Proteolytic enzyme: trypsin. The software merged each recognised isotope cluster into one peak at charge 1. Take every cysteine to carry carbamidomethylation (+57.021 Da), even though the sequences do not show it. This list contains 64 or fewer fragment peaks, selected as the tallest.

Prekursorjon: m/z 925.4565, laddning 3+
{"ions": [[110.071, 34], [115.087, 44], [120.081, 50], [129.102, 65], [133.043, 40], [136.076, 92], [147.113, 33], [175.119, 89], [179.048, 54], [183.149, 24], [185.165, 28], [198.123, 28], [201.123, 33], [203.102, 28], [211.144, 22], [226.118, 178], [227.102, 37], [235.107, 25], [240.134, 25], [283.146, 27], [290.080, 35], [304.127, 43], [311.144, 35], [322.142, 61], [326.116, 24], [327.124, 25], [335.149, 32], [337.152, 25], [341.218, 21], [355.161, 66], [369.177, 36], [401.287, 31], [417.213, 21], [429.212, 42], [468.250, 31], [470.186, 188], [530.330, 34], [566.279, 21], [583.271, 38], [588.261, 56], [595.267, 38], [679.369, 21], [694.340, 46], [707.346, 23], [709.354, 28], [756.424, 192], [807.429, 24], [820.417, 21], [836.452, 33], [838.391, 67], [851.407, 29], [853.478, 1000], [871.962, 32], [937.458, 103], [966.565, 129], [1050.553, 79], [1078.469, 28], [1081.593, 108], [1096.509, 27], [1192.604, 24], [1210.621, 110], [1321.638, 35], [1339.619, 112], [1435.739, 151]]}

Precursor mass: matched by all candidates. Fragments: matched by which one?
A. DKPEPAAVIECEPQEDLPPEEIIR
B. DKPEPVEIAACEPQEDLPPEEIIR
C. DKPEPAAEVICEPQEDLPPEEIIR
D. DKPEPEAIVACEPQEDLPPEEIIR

Option C.

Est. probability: 99%
Matched peaks: 133.043: imm. C(cam); 175.119: y1; 183.149: int. LP-CO; 211.144: int. LP; 226.118: b2-H2O; 227.102: b2-NH3; 240.134: int. PAA; 290.080: int. CE; 311.144: b6-NH3^2; 337.152: int. EPQ-H2O; 355.161: int. EPQ; 369.177: int. EPAA; 401.287: y3; 470.186: int. PQED; 530.330: y4; 566.279: int. PPEEI; 583.271: int. PQEDL; 679.369: int. PPEEII; 709.354: b7; 756.424: y6; 836.452: y7-NH3; 838.391: b8; 853.478: y7; 937.458: b9; 966.565: y8; 1050.553: b10; 1081.593: y9; 1192.604: y10-H2O; 1210.621: y10; 1339.619: b12; 1435.739: y12